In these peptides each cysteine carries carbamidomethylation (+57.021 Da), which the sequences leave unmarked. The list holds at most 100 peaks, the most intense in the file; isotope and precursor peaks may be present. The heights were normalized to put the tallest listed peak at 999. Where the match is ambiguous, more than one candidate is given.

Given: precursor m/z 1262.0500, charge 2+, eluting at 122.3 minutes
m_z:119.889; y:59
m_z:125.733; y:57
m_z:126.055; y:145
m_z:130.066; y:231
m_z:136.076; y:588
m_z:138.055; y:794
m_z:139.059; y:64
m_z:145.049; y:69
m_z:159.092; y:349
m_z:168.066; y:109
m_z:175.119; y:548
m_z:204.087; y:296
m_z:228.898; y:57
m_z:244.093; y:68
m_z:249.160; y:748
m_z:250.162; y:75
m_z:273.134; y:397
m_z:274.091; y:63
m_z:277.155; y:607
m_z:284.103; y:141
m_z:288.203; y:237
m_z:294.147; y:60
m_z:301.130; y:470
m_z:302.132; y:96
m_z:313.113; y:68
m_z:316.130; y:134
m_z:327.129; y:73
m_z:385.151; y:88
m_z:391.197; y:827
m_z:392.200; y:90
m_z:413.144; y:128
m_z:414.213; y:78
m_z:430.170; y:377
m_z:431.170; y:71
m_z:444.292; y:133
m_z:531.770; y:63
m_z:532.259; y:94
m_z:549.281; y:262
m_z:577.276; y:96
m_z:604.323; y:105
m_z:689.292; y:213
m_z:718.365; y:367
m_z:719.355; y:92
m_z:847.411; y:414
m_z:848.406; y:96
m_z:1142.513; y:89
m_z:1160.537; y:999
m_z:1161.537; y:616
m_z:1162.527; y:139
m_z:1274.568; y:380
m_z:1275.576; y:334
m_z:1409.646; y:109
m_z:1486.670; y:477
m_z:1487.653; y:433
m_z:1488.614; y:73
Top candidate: YLNWESDQPDNPSEENCGVIR with an M+1 precursor (prob. 90%)
From protein: C-type mannose receptor 2 (MRC2, Q9UBG0)
Protein's organism: Homo sapiens
Order taken from the database: Y1-L2, E5-Q8, P9-D10, P12-E14, G18-V19
Ion assignments:
y10	1160.537
b3	391.197
a2	249.160
y10 M+1	1161.537
b2	277.155
Imm-Y	136.076
y1	175.119
y13	1486.670
int(NW)	301.130
y7	847.411
int(NW-CO)	273.134
y11	1274.568
int(NWE)	430.170
y6	718.365
Imm-W	159.092
y11 M+1	1275.576
a4	549.281
y2	288.203
b5-NH3	689.292
int(WE)	316.130
y4	444.292
y5	604.323
int(NW) M+1	302.132
b4	577.276
b3 M+1	392.200
y10-H2O	1142.513
int(LNW)	414.213
a2 M+1	250.162
int(PDN)	327.129
int(NCGV)	431.170
int(DQ)	244.093

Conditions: Origin (species): Homo sapiens. Sample conditions: material: primary fibroblasts; treatment: interleukin 1-beta; extract: cytoplasmic fraction; method: Q Exactive, data-dependent, label-free. Proteins were cut into peptides with trypsin. Precursors were fragmented using HCD.